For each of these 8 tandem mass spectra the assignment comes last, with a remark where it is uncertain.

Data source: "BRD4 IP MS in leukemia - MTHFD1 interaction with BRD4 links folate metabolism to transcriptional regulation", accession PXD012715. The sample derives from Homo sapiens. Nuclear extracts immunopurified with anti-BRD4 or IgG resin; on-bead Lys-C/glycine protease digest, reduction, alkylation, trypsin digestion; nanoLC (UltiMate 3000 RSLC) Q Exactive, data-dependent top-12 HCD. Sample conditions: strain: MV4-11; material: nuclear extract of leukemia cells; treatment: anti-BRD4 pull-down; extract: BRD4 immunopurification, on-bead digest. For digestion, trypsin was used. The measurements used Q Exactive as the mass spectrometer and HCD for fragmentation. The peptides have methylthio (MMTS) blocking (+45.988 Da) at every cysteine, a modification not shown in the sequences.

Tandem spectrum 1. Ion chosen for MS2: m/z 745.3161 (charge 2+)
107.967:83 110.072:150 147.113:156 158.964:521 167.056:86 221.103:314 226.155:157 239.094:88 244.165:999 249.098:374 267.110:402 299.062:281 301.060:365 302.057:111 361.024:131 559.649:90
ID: EHSEM[+15.9949]SNNVSDPK (high, 90%)
Backbone bonds with an ion: 3 of 12
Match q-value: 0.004
From protein: DNA-binding protein SATB1 (SATB1, Q01826)
Position in protein: 12-24
Fragment assignments:
ion	m/z
y(1)	147.113
y(2)	244.165
b(2)	267.110
y(2)-H2O	226.155
b(2)-H2O	249.098
Imm-H	110.072

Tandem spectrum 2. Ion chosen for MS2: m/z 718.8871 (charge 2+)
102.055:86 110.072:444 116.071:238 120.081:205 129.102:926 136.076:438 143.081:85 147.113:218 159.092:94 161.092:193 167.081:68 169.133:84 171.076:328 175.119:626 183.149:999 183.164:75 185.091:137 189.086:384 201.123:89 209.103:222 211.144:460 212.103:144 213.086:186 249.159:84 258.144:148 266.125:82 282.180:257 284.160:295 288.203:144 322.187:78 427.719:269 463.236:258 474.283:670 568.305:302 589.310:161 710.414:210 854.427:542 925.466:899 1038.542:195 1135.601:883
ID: no confident match

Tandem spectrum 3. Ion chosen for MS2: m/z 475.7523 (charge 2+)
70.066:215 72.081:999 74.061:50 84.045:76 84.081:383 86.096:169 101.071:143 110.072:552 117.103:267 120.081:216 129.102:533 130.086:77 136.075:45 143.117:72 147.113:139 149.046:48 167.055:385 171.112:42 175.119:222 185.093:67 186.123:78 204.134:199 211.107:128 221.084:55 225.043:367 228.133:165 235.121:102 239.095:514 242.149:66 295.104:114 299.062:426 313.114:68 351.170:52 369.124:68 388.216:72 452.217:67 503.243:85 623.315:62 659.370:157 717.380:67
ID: VQTAVTM[+15.9949]GK (high, 90%)
Backbone bonds with an ion: 5 of 8
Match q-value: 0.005
From protein: Charged multivesicular body protein 1b (CHMP1B, Q7LBR1)
Position in protein: 79-87
Fragment assignments:
ion	m/z
y(1)	147.113
y(2)	204.134
y(3)	351.170
y(4)	452.217
b(2)	228.133
y(1)-H2O	129.102
y(1)-NH3	130.086
y(2)-H2O	186.123
y(4)-CH4SO	388.216
y(7)-CH4SO	659.370
b(2)-NH3	211.107
Imm-V	72.081
Imm-T	74.061
Imm-Q-NH3	84.045
Imm-K-NH3	84.081
Imm-Q	101.071

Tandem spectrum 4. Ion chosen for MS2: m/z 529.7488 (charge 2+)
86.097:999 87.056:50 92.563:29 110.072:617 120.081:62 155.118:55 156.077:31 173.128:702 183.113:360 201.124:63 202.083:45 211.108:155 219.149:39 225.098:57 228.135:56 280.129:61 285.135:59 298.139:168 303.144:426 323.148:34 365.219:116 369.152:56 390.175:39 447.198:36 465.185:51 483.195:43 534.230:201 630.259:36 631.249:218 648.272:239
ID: no confident match

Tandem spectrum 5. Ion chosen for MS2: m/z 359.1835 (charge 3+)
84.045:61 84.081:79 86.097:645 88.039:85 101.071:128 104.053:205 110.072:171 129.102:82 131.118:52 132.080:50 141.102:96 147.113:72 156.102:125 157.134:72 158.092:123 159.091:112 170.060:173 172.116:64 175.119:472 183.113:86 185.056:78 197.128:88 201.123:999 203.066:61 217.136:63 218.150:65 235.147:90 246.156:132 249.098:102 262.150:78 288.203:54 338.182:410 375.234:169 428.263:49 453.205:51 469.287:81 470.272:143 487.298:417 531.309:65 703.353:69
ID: MLQHIDYR (moderate, 75%)
Fragment assignments:
ion	m/z
y(1)	175.119
y(2)	338.182
y(3)	453.205
y(5)	703.353
y(1)-NH3	158.092
a(2)	217.136
Imm-Q-NH3	84.045
Imm-L/I	86.097
Imm-D	88.039
Imm-Q	101.071
Imm-M	104.053
Imm-H	110.072

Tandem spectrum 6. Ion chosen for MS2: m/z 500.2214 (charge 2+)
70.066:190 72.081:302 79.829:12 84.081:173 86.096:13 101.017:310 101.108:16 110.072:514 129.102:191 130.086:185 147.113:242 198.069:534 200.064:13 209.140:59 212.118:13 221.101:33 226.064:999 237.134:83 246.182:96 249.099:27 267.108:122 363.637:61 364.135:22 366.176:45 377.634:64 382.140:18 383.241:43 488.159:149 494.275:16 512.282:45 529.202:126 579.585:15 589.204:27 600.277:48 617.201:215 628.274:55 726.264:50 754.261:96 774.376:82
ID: none found

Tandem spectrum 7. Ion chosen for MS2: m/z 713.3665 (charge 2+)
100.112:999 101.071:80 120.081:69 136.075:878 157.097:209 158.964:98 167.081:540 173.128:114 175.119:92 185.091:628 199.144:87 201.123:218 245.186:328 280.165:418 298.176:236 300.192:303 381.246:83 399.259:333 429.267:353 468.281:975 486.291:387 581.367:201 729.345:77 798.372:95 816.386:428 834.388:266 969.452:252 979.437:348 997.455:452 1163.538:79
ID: unassigned

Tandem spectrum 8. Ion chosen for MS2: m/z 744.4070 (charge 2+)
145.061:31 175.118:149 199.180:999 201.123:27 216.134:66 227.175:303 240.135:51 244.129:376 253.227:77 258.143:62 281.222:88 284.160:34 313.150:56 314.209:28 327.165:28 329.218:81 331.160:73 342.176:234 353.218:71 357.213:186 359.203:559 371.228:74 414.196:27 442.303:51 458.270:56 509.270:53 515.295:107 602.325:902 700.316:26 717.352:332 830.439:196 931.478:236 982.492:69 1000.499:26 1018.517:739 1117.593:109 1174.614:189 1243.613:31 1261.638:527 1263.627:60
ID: no confident match